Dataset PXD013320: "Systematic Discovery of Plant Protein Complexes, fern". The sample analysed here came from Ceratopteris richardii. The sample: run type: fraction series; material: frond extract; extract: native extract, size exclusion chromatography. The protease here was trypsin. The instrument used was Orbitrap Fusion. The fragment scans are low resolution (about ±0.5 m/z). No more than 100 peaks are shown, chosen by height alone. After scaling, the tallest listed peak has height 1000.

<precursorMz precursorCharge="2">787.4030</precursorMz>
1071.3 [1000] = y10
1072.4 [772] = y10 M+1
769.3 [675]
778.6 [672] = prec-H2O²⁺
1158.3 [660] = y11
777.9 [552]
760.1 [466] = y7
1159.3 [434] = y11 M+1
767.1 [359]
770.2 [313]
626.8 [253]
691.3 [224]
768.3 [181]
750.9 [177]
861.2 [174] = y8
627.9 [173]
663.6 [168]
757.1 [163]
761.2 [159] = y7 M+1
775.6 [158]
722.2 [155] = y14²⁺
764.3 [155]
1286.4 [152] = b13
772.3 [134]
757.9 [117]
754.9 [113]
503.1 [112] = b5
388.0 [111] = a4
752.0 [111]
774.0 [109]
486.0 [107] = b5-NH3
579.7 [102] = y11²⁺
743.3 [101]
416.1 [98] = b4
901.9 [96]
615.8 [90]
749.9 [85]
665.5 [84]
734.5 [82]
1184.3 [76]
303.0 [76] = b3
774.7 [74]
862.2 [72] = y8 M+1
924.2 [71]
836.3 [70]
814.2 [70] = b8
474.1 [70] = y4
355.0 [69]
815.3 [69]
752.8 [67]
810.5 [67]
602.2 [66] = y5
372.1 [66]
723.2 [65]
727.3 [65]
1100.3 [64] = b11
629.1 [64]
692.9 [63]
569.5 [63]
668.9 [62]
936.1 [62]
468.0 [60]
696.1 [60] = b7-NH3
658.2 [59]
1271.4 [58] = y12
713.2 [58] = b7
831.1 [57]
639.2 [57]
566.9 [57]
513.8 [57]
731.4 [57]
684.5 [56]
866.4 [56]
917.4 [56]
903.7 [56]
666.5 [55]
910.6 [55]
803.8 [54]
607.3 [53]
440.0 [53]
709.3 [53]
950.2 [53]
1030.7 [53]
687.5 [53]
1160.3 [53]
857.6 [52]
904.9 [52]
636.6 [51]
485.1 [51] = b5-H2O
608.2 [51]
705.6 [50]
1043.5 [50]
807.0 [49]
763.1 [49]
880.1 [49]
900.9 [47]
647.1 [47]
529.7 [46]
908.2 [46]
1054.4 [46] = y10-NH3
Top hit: MGNISPLTGTQGEIR
Assignment confidence: 99%
Modifications: none
Calculated mass: 1572.7930 Da
Mass error: -1.0 ppm
Intensity explained: 44%